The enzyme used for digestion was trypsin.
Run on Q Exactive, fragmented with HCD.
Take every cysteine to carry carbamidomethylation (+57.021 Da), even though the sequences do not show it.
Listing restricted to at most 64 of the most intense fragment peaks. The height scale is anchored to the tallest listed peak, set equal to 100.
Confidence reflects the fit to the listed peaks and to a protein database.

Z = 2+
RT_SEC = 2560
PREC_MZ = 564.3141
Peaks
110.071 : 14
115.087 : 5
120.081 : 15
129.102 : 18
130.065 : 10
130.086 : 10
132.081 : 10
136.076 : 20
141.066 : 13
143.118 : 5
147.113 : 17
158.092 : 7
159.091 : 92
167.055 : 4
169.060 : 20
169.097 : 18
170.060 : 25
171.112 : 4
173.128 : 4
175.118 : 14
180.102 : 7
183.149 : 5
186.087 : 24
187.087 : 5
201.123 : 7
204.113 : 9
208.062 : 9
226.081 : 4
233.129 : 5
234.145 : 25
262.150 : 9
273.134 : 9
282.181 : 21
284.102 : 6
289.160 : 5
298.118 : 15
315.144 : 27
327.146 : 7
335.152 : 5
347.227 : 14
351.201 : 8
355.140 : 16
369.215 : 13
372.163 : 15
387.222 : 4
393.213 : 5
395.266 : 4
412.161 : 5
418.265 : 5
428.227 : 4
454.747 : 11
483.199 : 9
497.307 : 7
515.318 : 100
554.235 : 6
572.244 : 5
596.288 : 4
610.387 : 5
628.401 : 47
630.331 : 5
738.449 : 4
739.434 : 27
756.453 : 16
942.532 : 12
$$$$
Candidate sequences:
  ANWQIPALSK: 0.99
Mods: none | Molecular formula: C52H82N14O14 | Monoisotopic mass: 1126.6135 Da | Precursor error: +0.1 ppm | Bonds covered: 8 of 9 | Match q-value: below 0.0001 | Precursor neutral mass: 1126.614 Da
Fragment matches:
129.10	y1-H2O
130.09	y1-NH3
147.11	y1
158.09	a2
159.09	imm W
169.06	b2-NH3
169.10	int PA
173.13	int LS-CO
186.09	b2
201.12	int LS
234.15	y2
282.18	int IPA
315.14	int WQ
347.23	y3
355.14	b3-NH3
369.22	int PALS
372.16	b3
395.27	int IPAL
418.27	y4
428.23	int WQI
483.20	b4-NH3
497.31	y5-H2O
515.32	y5
596.29	b5-NH3
610.39	y6-H2O
628.40	y6
738.45	y7-H2O
739.43	y7-NH3
756.45	y7
942.53	y8